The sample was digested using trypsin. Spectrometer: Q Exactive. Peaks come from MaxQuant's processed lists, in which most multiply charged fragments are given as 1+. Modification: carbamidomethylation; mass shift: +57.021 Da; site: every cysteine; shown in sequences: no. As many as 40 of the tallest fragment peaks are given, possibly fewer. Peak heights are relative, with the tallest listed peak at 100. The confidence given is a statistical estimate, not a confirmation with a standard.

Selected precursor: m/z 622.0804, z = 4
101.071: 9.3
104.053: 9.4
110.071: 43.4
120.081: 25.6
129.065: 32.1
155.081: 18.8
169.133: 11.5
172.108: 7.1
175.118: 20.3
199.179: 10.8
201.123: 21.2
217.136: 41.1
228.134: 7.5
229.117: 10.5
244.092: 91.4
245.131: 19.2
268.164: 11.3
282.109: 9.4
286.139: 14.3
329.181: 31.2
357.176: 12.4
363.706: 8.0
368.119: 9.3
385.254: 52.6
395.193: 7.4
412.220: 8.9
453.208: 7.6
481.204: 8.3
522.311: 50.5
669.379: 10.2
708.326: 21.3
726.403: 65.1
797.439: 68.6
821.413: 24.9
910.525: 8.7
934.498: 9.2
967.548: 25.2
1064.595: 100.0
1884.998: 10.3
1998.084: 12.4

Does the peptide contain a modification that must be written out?
The answer is no.

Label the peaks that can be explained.
175.12 y1+, 385.25 y3+, 522.31 y4+, 669.38 y5+, 726.40 y6+, 363.71 y6++, 797.44 y7+, 910.53 y8+, 967.55 y9+, 1064.60 y10+, 1885.00 y17+, 1998.08 y18+, 129.07 b2+, 244.09 b3+, 357.18 b4+, 934.50 y17-NH3++, 101.07 a2+, 329.18 a4+, 155.08 int PG, 201.12 int DL-CO, 217.14 int LM-CO, 228.13 int LN, 229.12 int DL, 245.13 int LM, 268.16 int LPG, 286.14 int GDL, 368.12 int DDH, 481.20 int IDDH, 104.05 M immonium, 110.07 H immonium, 120.08 F immonium

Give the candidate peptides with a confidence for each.
1. AGDLMIIDDHLNLPGLAGFHPLR (firm)

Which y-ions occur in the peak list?
y1, y3, y4, y5, y6, y7, y8, y9, y10, y17 and y18.

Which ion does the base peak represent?
Ion y10+ is the peak at m/z 1064.595: the last 10 residues (PGLAGFHPLR), charge 1+.

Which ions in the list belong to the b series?
b2, b3 and b4.